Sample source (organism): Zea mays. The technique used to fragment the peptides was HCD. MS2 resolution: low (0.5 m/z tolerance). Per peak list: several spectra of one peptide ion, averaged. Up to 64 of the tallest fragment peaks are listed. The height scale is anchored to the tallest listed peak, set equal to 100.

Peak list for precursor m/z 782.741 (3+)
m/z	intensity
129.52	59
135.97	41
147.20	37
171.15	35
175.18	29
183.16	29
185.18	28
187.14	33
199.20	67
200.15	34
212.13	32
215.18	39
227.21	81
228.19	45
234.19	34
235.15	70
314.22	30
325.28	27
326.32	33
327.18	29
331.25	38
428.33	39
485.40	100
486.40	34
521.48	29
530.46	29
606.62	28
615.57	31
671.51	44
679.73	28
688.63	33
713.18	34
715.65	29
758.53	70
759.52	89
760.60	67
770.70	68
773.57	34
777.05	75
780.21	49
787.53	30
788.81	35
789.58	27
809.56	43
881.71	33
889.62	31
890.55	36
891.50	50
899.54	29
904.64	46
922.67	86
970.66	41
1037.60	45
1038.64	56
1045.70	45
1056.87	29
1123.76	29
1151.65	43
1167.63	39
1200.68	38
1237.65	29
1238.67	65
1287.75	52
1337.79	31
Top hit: HPNILSFLHSTEAEVADGPAIK, near certain
PTMs: none; Elemental formula: C105H164N28O33; Monoisotopic mass: 2345.2016 Da; Explained intensity: 37%; Backbone bonds with an ion: 13 of 21; Order not shown by the fragments: H1-P2, I4-F7, T11-E12, A16-D17, P19-I21
Fragment annotation:
485.40  y5
922.67  b8
777.05  parent-H2O³⁺
235.15  b2
770.70  y8
1287.75  y13
904.64  b8-H2O
671.51  y7
809.56  b7
970.66  y10
428.33  y4
1200.68  y12
331.25  y3 or b3-H2O
147.20  y1
486.40  y5 isotope
713.18  y14²⁺
715.65  b13-H2O²⁺
175.18  b3²⁺
899.54  y9
1056.87  y20²⁺
530.46  b9²⁺
521.48  b9-H2O²⁺